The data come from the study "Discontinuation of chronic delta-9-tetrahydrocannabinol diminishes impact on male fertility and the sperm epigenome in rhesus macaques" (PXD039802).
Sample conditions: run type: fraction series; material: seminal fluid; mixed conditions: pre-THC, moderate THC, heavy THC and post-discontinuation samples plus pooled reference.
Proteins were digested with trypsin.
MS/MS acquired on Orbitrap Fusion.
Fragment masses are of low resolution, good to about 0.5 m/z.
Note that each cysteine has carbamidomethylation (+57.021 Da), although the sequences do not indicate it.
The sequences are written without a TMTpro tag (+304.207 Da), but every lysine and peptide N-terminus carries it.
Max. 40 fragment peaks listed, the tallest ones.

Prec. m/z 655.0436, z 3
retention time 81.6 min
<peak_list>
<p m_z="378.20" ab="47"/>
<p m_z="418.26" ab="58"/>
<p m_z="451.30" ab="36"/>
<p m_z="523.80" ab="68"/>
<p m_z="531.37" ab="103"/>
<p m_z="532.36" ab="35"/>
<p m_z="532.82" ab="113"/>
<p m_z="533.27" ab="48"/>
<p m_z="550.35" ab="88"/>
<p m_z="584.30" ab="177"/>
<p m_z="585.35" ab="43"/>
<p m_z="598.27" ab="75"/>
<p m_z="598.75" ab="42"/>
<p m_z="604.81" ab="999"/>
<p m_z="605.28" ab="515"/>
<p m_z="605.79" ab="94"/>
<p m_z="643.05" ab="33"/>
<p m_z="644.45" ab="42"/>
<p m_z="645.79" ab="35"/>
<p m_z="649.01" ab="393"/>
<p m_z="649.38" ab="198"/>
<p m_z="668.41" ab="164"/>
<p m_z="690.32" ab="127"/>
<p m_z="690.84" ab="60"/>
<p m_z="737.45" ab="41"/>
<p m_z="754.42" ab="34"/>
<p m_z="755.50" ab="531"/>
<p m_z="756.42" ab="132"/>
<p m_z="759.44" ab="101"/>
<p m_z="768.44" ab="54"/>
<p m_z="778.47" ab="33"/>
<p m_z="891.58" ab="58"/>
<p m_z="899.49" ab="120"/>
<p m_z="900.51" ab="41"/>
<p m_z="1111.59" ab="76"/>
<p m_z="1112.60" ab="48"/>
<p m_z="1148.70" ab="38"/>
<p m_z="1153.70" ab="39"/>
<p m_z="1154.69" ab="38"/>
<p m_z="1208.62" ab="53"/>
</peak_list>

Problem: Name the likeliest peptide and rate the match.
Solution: LLHSPPDMLAPLAQR
Assignment confidence: 99%

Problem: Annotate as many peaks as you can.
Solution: 378.20 [b4 2+]; 418.26 [b1]; 523.80 [b7-H2O 2+]; 531.37 [b2]; 532.36 [b2 isotope]; 532.82 [b7 2+]; 584.30 [y5]; 585.35 [y5 isotope]; 598.27 [b8 2+]; 604.81 [y11 2+]; 645.79 [b9-H2O 2+]; 649.38 [precursor-H2O 3+]; 668.41 [b3]; 690.32 [b10 2+]; 737.45 [b4-H2O]; 755.50 [b4]; 756.42 [b4 isotope]; 768.44 [y7]; 899.49 [y8]; 900.51 [y8 isotope]; 1111.59 [y10]; 1112.60 [y10 isotope]; 1208.62 [y11]

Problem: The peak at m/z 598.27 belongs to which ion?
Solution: The signal at m/z 598.27 corresponds to b8 2+, namely the first 8 residues (LLHSPPDM), charge 2+.

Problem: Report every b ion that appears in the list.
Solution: b1, b2, b3, b4, b7, b8 and b10.

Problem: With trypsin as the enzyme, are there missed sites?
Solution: No missed cleavages.